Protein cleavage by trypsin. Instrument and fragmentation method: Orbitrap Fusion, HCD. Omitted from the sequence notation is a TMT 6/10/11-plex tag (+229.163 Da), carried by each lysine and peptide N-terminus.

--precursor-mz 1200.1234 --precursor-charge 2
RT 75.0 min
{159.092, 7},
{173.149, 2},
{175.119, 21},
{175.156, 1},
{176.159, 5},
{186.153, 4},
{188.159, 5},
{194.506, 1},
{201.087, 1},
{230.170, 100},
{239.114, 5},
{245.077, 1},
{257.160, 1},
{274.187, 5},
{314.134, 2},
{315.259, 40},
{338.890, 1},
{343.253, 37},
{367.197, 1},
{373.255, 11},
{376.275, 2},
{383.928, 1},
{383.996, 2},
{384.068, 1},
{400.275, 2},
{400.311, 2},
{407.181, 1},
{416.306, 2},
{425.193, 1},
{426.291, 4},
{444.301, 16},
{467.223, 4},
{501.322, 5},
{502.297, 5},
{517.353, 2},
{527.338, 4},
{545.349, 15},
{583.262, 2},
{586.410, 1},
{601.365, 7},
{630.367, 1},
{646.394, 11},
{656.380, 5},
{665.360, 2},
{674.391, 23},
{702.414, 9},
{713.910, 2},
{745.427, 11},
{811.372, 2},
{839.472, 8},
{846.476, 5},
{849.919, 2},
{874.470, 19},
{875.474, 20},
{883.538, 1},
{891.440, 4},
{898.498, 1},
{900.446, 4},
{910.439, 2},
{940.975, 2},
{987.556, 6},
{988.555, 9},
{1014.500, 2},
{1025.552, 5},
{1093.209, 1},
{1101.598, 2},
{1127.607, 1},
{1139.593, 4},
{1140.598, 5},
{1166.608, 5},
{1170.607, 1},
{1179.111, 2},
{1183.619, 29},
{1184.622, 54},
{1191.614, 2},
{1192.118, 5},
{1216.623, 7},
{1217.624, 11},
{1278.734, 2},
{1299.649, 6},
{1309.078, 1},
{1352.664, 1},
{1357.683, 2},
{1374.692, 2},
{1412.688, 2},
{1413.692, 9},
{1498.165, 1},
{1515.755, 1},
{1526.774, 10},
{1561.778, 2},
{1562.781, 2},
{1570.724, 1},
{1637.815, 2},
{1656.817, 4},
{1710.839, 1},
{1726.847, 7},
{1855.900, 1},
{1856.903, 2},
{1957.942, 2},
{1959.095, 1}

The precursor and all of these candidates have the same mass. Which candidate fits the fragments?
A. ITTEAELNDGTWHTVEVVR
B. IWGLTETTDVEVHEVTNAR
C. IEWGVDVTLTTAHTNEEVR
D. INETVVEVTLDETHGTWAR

Candidate A, ITTEAELNDGTWHTVEVVR.

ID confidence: 99%
Explained peaks:
m/z 175.119: y1
m/z 274.187: y2
m/z 373.255: y3
m/z 502.297: y4
m/z 601.365: y5
m/z 702.414: y6
m/z 839.472: y7
m/z 1025.552: y8
m/z 1183.619: y10
m/z 1412.688: y12
m/z 343.253: b1
m/z 444.301: b2
m/z 545.349: b3
m/z 674.391: b4
m/z 745.427: b5
m/z 874.470: b6
m/z 987.556: b7
m/z 1101.598: b8
m/z 1216.623: b9
m/z 1374.692: b11
m/z 257.160: y2-17
m/z 426.291: b2-18
m/z 527.338: b3-18
m/z 656.380: b4-18
m/z 315.259: a1
m/z 416.306: a2
m/z 517.353: a3
m/z 646.394: a4
m/z 846.476: a6
m/z 1191.614: p-17^2+
m/z 201.087: internal EA
m/z 239.114: internal HT
m/z 407.181: internal TWH-18
m/z 425.193: internal TWH
m/z 467.223: internal HTVE
m/z 159.092: W immonium
m/z 230.170: intact tag
m/z 875.474: b6 isotope
m/z 1192.118: p-17^2+ isotope